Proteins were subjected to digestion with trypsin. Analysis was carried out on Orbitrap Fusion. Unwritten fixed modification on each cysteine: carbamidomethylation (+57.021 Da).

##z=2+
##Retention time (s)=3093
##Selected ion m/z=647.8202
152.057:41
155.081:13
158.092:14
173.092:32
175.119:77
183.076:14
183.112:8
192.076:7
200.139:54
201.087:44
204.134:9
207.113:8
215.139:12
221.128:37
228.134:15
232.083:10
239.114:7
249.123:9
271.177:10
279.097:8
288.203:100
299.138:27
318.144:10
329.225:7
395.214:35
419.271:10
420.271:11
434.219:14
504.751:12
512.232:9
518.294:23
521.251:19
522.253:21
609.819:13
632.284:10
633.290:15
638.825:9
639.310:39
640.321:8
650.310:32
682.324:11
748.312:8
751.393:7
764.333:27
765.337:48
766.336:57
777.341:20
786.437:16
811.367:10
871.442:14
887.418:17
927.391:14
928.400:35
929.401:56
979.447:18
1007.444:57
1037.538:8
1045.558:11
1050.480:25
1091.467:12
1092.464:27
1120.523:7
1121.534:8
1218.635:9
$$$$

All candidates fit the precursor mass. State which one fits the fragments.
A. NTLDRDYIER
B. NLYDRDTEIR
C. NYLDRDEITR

Choice B (NLYDRDTEIR).

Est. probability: 99%
Interpreted peaks: [(288.203, "y2"), (175.119, "y1"), (1007.444, "b8"), (200.139, "a2"), (639.310, "prec-17^2+"), (395.214, "y6^2+"), (1050.480, "y8-17"), (518.294, "y4"), (979.447, "a8"), (887.418, "y7-17"), (228.134, "b2"), (158.092, "y1-17"), (271.177, "y2-17"), (1121.534, "b9 iso1"), (1120.523, "b9")]